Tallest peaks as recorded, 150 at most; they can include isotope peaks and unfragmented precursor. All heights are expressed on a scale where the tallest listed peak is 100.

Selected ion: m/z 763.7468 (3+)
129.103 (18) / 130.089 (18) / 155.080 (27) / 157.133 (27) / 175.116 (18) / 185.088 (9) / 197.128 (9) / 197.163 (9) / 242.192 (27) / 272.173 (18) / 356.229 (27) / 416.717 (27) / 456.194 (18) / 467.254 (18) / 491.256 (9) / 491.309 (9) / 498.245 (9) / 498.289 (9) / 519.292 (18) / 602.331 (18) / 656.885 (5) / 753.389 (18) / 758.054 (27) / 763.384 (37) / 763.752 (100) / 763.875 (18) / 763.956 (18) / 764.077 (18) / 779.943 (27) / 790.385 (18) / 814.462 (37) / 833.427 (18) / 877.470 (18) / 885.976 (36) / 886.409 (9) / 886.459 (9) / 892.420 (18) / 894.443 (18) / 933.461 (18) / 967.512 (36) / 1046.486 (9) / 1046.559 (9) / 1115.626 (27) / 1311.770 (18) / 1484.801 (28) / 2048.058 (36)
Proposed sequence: LKNYPDPNIVLKEYGADALR
Probability: 90%
Modifications: none | Monoisotopic mass: 2288.2165 Da | Matched intensity: 39% | Cleavages seen: 7 of 19 | Neutral mass: 2288.219 Da
Peaks accounted for:
- y1, 175.116
- y6, 602.331
- y8, 894.443
- y14(2+), 779.943
- y16(2+), 885.976
- y17(2+), 967.512
- y18, 2048.058
- b2, 242.192
- b3, 356.229
- b4, 519.292
- y16-NH3(2+), 877.470
- p(3+), 763.752

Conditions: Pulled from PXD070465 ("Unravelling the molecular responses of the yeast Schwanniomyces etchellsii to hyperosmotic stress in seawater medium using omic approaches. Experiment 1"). Sample conditions: organism: Schwanniomyces etchellsii; strain: CECT 11406; material: yeast cells. Enzyme: trypsin. Instrument of acquisition: TripleTOF 6600+.